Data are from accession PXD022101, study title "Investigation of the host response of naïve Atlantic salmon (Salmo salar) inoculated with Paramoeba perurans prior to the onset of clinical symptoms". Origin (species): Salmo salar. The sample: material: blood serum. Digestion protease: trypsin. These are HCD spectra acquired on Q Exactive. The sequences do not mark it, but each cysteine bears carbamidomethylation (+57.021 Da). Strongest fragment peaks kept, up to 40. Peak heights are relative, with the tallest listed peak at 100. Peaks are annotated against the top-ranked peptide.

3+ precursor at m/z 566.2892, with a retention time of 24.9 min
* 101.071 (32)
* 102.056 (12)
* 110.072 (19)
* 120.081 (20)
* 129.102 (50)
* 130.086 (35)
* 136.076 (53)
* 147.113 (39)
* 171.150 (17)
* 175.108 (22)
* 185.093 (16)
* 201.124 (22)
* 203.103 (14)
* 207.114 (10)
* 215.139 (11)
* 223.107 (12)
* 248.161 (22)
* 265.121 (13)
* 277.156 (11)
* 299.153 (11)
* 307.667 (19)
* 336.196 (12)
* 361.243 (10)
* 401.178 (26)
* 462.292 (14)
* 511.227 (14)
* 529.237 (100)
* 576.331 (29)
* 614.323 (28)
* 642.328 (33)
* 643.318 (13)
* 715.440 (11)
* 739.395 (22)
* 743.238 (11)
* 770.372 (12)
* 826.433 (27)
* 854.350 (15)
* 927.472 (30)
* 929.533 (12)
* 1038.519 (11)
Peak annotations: y1 147.113; y2 248.161; y3 361.243; y4 462.292; y5 576.331; y6 739.395; y7 826.433; y8 927.472; b3 401.178; b4 529.237; b4²⁺ 265.121; b5 642.328; b6 770.372; y1-H2O 129.102; y1-NH3 130.086; y9-NH3 1038.519; b4-H2O 511.227; a1 102.056; a5 614.323; internal TL 215.139; imm(Q) 101.071; imm(Y) 136.076
Likeliest peptide: ERDQLQTSYNTLTK (prob. 70%); alternatively ERDQLQTSYNTITK (prob. 25%)
Mass alone cannot separate the I and L versions.
Precursor neutral mass: 1695.846 Da